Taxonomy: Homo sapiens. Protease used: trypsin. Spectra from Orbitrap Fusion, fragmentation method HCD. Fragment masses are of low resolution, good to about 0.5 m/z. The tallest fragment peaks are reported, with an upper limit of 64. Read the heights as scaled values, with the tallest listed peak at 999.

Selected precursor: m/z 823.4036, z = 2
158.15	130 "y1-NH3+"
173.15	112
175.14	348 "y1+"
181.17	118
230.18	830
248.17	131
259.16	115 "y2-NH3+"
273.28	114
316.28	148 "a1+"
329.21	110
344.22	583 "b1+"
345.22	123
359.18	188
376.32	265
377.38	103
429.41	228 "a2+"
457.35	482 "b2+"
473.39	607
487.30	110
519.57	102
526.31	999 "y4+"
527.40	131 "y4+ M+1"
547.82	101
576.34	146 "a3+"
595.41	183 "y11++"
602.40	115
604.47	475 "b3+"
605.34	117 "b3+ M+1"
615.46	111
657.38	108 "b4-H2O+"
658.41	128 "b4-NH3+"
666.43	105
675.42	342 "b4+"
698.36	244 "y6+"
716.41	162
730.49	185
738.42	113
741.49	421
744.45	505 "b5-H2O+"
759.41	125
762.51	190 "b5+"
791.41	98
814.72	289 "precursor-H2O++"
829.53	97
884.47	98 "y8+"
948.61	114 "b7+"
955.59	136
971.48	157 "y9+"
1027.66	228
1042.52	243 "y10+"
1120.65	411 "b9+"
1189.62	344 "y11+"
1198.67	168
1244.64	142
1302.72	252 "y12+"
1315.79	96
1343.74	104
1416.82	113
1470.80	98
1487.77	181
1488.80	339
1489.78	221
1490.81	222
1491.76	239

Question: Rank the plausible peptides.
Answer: (+229.16)-NLFASGEGDYSTR [very high]

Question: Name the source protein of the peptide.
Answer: Prolyl 4-hydroxylase subunit alpha-1 (P4HA1, P13674), residues 487 to 499.

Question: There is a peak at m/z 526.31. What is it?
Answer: For m/z 526.31, the assignment is y4+: the last 4 residues (YSTR), charge 1+.

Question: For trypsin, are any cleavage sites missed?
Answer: None were missed.

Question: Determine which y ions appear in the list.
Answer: y1, y4, y6, y8, y9, y10, y11 and y12.